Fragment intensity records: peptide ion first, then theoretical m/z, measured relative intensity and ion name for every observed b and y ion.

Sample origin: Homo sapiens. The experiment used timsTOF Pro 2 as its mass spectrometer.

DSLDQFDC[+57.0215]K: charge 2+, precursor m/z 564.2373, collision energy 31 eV
307.1435 [17] <y2> | 316.1503 [20] <b3> | 422.1704 [34] <y3>
431.1772 [18] <b4> | 559.2358 [19] <b5> | 569.2388 [32] <y4>
697.2974 [24] <y5> | 706.3043 [10] <b6> | 812.3243 [100] <y6>
925.4084 [16] <y7>

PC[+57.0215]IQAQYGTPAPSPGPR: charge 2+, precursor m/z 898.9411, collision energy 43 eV
258.0907 [48] <b2> | 371.1747 [65] <b3> | 426.2459 [89] <y4>
499.2333 [78] <b4> | 570.2704 [73] <b5> | 610.3307 [100] <y6>
681.3679 [76] <y7> | 698.3290 [33] <b6> | 778.4206 [97] <y8>
861.3923 [41] <b7> | 879.4683 [83] <y9> | 936.4897 [69] <y10>
1019.4615 [45] <b9> | 1099.5531 [21] <y11> | 1187.5514 [38] <b11>
1227.6117 [36] <y12> | 1298.6488 [52] <y13> | 1371.6361 [39] <b13>
1426.7074 [59] <y14> | 1525.7104 [6] <b15>

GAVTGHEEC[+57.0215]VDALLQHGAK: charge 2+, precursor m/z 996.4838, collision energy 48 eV
228.1343 [100] <b3> | 412.2303 [48] <y4> | 523.2623 [51] <b6>
652.3049 [49] <b7> | 837.4941 [44] <y8> | 1155.4735 [31] <b11>
1211.6201 [47] <y11> | 1606.7642 [5] <y14>

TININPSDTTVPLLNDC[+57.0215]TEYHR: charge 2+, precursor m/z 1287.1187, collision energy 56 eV
442.2660 [55] <b4> | 556.3090 [50] <b5> | 653.3617 [80] <b6>
705.3315 [53] <y5> | 855.4207 [60] <b8> | 1156.5845 [36] <b11>
1417.6528 [100] <y11>

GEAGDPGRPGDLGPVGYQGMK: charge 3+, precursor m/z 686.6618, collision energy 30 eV
335.1747 [77] <y3> | 561.7623 [95] <b12^2> | 590.2731 [99] <b13^2>
626.2966 [44] <y5> | 683.3181 [54] <y6> | 740.3322 [35] <b8>
814.9143 [99] <y16^2> | 872.4278 [59] <y17^2> | 879.4393 [38] <y8>
900.9385 [68] <y18^2> | 936.4571 [77] <y19^2> | 936.4608 [78] <y9>
1009.4333 [51] <b11> | 1179.5389 [56] <b13> | 1318.6460 [100] <y13>

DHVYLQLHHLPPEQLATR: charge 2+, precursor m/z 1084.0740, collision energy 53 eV
352.1616 [32] <b3> | 460.2878 [23] <y4> | 515.2249 [30] <b4>
588.3464 [20] <y5> | 628.3090 [13] <b5> | 756.3675 [14] <b6>
814.4418 [100] <y7> | 869.4516 [13] <b7> | 911.4945 [18] <y8>
1006.5105 [12] <b8> | 1024.5786 [12] <y9> | 1143.5695 [15] <b9>
1161.6375 [18] <y10> | 1256.6534 [15] <b10> | 1298.6964 [9] <y11>

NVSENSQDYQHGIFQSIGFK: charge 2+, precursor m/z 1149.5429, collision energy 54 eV
464.2867 [55] <y4> | 544.2361 [37] <b5> | 679.3774 [100] <y6>
874.3537 [91] <b8> | 996.5513 [12] <y9> | 1133.6102 [48] <y10>

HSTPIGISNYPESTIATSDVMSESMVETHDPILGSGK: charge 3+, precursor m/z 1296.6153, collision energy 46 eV
326.1459 [62] <b3> | 348.1878 [100] <y4> | 461.2718 [39] <y5>
536.2827 [18] <b5> | 593.3042 [36] <b6> | 671.4086 [33] <y7>
706.3882 [58] <b7> | 786.4356 [44] <y8> | 885.4388 [50] <b17^2>
923.4945 [34] <y9> | 986.4683 [38] <b19^2> | 1070.5265 [14] <b10>
1153.5848 [29] <y11> | 1296.6121 [90] <y25^2> | 1296.6219 [64] <b12>
1383.6937 [20] <y13> | 1409.6597 [40] <y27^2>

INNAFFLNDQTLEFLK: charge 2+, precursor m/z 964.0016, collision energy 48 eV
228.1343 [100] <b2> | 342.1772 [48] <b3> | 413.2143 [77] <b4>
536.3079 [55] <y4> | 560.2827 [77] <b5> | 649.3920 [60] <y5>
750.4396 [90] <y6> | 878.4982 [40] <y7> | 1107.5681 [42] <y9>
1220.6521 [22] <y10> | 1278.6113 [58] <b11> | 1367.7206 [73] <y11>